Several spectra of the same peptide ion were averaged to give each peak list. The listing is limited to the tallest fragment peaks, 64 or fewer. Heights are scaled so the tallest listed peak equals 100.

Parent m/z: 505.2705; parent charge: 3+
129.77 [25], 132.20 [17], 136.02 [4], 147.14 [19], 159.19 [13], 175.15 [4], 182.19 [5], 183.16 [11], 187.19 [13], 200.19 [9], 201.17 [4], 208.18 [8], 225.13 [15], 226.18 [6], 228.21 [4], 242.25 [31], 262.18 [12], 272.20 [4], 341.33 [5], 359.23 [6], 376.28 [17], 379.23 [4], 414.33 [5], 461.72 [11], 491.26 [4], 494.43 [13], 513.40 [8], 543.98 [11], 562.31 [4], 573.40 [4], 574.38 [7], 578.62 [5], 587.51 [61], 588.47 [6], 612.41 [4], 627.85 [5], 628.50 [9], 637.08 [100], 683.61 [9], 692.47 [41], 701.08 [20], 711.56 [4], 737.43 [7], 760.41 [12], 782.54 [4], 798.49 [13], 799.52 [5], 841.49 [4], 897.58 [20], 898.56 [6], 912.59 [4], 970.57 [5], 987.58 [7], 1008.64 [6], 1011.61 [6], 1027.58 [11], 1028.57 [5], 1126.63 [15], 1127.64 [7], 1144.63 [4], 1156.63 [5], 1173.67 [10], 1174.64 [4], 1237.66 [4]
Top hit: IQVSVARPTADNDK
Estimated confidence: very strong, 99%
Explained intensity: 49%
Cleavages seen: 11 of 13
Order not shown by the fragments: A6-R7, P8-T9
Peak labels:
* 147.14 = y(1)
* 262.18 = y(2)
* 376.28 = y(3)
* 491.26 = y(4)
* 562.31 = y(5)
* 760.41 = y(7)
* 987.58 = y(9)
* 494.43 = y(9)^2+
* 543.98 = y(10)^2+
* 1173.67 = y(11)
* 587.51 = y(11)^2+
* 637.08 = y(12)^2+
* 701.08 = y(13)^2+
* 242.25 = b(2)
* 341.33 = b(3)
* 359.23 = y(3)-NH3
* 1156.63 = y(11)-NH3
* 627.85 = y(12)-H2O^2+
* 225.13 = b(2)-NH3
* 1174.64 = y(11) M+1

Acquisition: The biological source of the sample is Zea mays. Ion dissociation was performed by HCD. Fragment m/z values are accurate only to about 0.5.